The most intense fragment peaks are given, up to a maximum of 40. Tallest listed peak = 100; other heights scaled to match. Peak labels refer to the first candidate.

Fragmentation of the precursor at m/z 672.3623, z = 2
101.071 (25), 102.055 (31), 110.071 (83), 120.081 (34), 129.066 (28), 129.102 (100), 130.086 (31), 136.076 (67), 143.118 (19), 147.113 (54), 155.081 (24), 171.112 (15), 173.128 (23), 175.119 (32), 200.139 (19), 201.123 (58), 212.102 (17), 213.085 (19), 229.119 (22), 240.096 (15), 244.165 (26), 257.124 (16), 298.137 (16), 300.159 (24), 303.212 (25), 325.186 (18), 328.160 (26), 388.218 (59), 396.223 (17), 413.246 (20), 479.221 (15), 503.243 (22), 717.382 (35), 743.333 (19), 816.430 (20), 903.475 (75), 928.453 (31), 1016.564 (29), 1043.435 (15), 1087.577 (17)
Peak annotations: 147.11 -> y_1 +K; 388.22 -> y_4 +GPS; 503.24 -> y_5 +D; 717.38 -> y_7 +TI; 903.48 -> y_9 +SV; 1016.56 -> y_10 +L; 129.07 -> b_2 +AG; 257.12 -> b_4 +AG; 328.16 -> b_5 +A; 129.10 -> y_1-H2O; 130.09 -> y_1-NH3; 101.07 -> a_2
Top hit: AGAGALSVTIDGPSK (prob. 0.99)
PTMs: none
Chemical formula: C57H98N16O21
Error: +0.6 ppm
Share of listed intensity explained: 40%

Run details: This sample is of Homo sapiens origin. Conditions of this sample: material: saphenous vein tissue; clinical group: varicose vein; extract: 0.5 M NaCl extract. Fragmentation by HCD.